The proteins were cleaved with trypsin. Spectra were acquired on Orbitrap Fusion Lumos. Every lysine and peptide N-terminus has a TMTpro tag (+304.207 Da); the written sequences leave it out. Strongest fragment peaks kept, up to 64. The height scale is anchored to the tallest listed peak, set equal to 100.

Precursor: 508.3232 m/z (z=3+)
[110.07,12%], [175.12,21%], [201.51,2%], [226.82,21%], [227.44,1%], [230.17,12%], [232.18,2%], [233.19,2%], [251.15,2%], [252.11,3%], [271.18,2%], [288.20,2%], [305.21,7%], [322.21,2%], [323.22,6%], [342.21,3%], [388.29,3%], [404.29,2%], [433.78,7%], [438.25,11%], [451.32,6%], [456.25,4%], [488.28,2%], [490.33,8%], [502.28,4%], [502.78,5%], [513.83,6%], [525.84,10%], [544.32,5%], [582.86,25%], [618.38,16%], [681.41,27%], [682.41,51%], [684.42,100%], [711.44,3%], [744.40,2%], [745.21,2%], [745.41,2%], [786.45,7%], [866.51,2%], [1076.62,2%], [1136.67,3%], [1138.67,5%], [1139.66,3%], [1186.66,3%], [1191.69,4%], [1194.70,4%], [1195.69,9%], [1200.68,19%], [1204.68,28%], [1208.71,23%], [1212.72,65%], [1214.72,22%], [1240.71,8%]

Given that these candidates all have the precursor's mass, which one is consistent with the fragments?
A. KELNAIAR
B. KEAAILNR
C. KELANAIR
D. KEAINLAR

Pick C, KELANAIR. Matched b and y ions by option: 6 for A, 3 for B, 9 for C and 5 for D.

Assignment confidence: secure
Identified fragments:
175.12 → y1
271.18 → y2-NH3
288.20 → y2
305.21 → tag ion
342.21 → y3-NH3
433.78 → b2++
456.25 → y4-NH3
490.33 → b3++
525.84 → b4++
544.32 → y5
582.86 → b5++
618.38 → b6++
786.45 → y7